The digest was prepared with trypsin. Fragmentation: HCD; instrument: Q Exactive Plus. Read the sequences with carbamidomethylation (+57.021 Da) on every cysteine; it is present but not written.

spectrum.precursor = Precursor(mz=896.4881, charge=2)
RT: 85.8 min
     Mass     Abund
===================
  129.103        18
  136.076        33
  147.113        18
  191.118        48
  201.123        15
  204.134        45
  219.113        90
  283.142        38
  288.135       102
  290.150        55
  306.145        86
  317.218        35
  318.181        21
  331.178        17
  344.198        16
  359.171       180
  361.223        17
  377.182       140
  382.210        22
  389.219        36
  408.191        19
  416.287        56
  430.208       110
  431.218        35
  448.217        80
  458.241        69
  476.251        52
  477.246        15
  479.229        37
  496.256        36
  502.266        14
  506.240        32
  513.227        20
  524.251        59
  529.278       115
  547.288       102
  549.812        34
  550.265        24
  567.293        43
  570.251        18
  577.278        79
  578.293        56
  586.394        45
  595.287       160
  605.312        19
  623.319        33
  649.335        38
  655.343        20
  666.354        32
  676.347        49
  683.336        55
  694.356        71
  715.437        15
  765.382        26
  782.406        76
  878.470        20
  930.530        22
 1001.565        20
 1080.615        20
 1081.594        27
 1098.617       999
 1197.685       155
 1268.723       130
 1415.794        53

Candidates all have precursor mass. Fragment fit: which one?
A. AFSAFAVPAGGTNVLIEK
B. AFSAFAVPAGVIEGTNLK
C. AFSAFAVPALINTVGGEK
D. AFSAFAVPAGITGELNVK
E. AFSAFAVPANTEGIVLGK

E
Per candidate, the matched b and y ions number 15 for A, 14 for B, 14 for C, 14 for D and 19 for E.

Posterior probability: 99%
What each peak is:
129.103: y1-H2O
147.113: y1
191.118: a2
204.134: y2
219.113: b2
283.142: PAN internal
288.135: b3-H2O
290.150: AFA internal
306.145: b3
317.218: y3
318.181: FAV internal
359.171: b4-H2O
377.182: b4
382.210: VPAN internal
389.219: AFAV internal
416.287: y4
496.256: a5
506.240: b5-H2O
513.227: PANTE internal
524.251: b5
549.812: y11++
567.293: a6
570.251: PANTEG internal
577.278: b6-H2O
586.394: y6
595.287: b6
676.347: b7-H2O
694.356: b7
715.437: y7
930.530: y9
1001.565: y10
1080.615: y11-H2O
1081.594: y11-NH3
1098.617: y11
1197.685: y12
1268.723: y13
1415.794: y14